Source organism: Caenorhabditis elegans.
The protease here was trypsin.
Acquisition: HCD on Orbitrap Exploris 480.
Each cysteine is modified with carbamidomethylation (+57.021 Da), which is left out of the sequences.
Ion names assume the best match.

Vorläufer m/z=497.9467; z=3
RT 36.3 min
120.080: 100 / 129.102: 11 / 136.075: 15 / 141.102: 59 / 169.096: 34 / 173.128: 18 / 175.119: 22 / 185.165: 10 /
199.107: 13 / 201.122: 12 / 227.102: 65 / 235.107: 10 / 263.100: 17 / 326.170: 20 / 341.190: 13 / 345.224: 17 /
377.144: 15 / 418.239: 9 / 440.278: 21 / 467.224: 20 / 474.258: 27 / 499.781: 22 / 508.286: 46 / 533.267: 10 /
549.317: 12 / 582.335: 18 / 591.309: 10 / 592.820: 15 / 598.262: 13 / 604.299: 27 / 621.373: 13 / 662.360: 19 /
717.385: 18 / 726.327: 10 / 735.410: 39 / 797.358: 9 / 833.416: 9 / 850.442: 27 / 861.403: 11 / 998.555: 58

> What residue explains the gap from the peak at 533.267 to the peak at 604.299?
With a residue mass of 71.037, alanine (A) matches the gap of 71.032.

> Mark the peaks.
175.119 y1
418.239 y3
533.267 y4
604.299 y5
717.385 y6
998.555 y9
499.781 y9²⁺
549.317 y10²⁺
474.258 y13³⁺
169.096 b2
591.309 b6
662.360 b7
141.102 a2
326.170 int PEV

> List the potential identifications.
APPEVPALIADKDR (0.90)